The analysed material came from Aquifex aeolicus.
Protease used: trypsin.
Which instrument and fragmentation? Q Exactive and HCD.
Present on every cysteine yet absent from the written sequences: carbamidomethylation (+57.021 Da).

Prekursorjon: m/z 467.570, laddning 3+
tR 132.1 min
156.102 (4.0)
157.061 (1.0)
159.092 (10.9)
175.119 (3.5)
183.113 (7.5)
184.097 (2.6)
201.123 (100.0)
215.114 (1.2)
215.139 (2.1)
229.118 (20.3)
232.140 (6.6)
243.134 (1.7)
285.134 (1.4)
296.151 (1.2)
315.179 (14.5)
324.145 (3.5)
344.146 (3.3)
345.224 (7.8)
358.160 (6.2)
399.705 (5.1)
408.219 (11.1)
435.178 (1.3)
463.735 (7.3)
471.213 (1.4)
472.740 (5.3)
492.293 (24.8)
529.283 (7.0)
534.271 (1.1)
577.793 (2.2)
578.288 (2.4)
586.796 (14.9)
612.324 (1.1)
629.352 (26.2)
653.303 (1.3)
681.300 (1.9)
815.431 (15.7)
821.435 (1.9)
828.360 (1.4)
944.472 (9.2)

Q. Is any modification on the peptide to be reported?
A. Nope.

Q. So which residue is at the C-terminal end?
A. Arginine, R.

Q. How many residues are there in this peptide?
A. Its length is 11 residues.

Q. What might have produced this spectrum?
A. DLDLEWHFIGR
Confidence in the match: very high, 99%

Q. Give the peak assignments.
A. imm(W) at 159.092, y1 at 175.119, a2 at 201.123, y2-NH3 at 215.114, internal-LE-CO at 215.139, b2 at 229.118, y2 at 232.140, internal-LE at 243.134, internal-HF at 285.134, internal-WH-CO at 296.151, y5^2 at 315.179, internal-WH at 324.145, b3 at 344.146, y3 at 345.224, internal-DLE at 358.160, y6-NH3^2 at 399.705, y6^2 at 408.219, y7-H2O^2 at 463.735, internal-WHF at 471.213, y7^2 at 472.740, y4 at 492.293, y8^2 at 529.283, y9-H2O^2 at 577.793, y9-NH3^2 at 578.288, y9^2 at 586.796, y5-NH3 at 612.324, y5 at 629.352, y6 at 815.431, y7 at 944.472

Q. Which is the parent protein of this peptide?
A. Pyridoxal phosphate homeostasis protein (aq_274, O66631), residues 70 to 80.

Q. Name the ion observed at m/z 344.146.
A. The ion b3 accounts for m/z 344.146: the first 3 residues (DLD), charge 1+.

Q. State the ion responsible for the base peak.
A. The identity of the m/z 201.123 peak is a2: the first 2 residues (DL), charge 1+, minus CO.